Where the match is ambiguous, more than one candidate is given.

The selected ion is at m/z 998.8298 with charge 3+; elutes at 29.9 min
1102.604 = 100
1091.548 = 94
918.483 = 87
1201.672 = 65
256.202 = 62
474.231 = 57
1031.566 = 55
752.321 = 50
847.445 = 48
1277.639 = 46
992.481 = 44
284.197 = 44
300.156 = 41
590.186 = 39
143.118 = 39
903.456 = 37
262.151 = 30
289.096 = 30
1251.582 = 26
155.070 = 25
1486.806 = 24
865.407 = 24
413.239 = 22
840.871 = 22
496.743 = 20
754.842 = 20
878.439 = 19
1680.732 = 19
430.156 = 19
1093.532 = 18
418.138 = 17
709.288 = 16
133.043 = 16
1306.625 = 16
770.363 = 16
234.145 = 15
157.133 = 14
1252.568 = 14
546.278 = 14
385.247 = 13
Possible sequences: {"[+57.0215]-LLVHDENNVC[+57.0215]QEGDIVAIASC[+57.0215]RPISK": "low, 45%"}
Precursor neutral mass: 2993.468 Da
Assigned peaks:
133.043  imm(C(cam))
143.118  a1
234.145  y2
256.202  a2
284.197  b2
289.096  int C[+57.0215]Q
418.138  int C[+57.0215]QE
430.156  int QEGD
496.743  b8++
546.278  b9++
754.842  b12++
840.871  b14++
847.445  y7
878.439  b7
918.483  y8
992.481  b8
1031.566  y9
1091.548  b9
1102.604  y10
1201.672  y11
1251.582  b10
1306.625  y23++
1486.806  y14
1680.732  b14

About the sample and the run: Biological source: Methylomonas sp. Sample details: strain: DH-1; material: cells; medium: nitrate mineral salts medium with 20% methane. For digestion, trypsin was used. Fragmentation by HCD; spectra measured on Q Exactive Plus.